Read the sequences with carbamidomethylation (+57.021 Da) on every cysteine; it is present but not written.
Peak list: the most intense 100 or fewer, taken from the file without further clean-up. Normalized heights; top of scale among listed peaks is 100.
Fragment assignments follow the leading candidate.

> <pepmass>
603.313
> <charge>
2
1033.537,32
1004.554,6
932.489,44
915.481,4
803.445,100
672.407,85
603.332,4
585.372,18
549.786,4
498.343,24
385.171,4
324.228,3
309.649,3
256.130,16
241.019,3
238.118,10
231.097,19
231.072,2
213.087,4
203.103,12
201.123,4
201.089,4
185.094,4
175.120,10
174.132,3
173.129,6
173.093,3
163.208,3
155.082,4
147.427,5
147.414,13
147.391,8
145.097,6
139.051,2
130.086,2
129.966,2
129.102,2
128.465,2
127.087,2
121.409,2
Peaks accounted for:
* 175.12 = y1 +R
* 498.34 = y4 +PLL
* 585.37 = y5 +S
* 672.41 = y6 +S
* 803.45 = y7 +M
* 932.49 = y8 +E
* 1033.54 = y9 +T
* 173.09 = b2 +AT
* 155.08 = b2-H2O
* 256.13 = b3-H2O
* 385.17 = b4-H2O
* 145.10 = a2
* 185.09 = SP internal
* 203.10 = TT internal
* 213.09 = TE-H2O internal
* 231.10 = TE internal
* 324.23 = PLL internal
Peptide: ATTEMSSPLLR
Reliability: 99%
Alternatives: none in contention
Calculated monoisotopic mass: 1204.6122 Da | Bonds covered: 7 of 10 | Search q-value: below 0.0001 | Measured neutral mass: 1204.611 Da | Stretches of unproven order: A1-T2, P8-L10

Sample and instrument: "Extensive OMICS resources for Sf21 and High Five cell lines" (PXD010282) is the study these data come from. The study's record names Spodoptera frugiperda and Trichoplusia ni. Conditions of this sample: strain: High Five; material: cells; extract: tryptic peptides, high pH reversed-phase prefractionated; method: MaxQuant Andromeda peak list, HCD FTMS. The protease here was trypsin. Processing: isotope clusters collapsed and converted to charge 1; other peaks left as measured.